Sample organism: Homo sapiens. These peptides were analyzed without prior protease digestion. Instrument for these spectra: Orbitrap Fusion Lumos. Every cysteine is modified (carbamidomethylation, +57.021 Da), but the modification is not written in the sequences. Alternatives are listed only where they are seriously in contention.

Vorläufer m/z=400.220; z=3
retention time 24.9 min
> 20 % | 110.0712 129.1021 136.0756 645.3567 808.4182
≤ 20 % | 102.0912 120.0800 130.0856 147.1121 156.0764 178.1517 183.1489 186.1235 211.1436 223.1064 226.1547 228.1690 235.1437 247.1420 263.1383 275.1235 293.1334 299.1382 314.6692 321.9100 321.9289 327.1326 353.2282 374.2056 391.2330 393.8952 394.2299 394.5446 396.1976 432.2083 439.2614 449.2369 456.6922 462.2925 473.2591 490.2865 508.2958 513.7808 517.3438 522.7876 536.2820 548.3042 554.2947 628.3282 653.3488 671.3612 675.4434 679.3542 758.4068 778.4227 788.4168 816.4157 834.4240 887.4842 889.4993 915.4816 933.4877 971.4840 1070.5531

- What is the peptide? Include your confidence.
  KVYYPVRHH (0.99)

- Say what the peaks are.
  645.3567 y5, 808.4182 y6, 136.0756 Imm-Y, 110.0712 Imm-H, 156.0764 y1, 299.1382 YY-CO internal, 971.4840 y7, 235.1437 VY-CO internal, 263.1383 VY internal, 1070.5531 y8, 548.3042 y4, 394.5446 parent-NH3^3+, 490.2865 PVRH internal, 449.2369 y3, 353.2282 PVR internal, 275.1235 y2-H2O, 628.3282 y5-NH3, 211.1436 b2-NH3, 327.1326 YY internal, 513.7808 b8-NH3^2+, 374.2056 b3-NH3, 293.1334 y2, 889.4993 b7-NH3, 554.2947 b4, 228.1690 b2, 391.2330 b3, 432.2083 y3-NH3, 536.2820 b4-H2O, 396.1976 y6-NH3^2+, 314.6692 y5-NH3^2+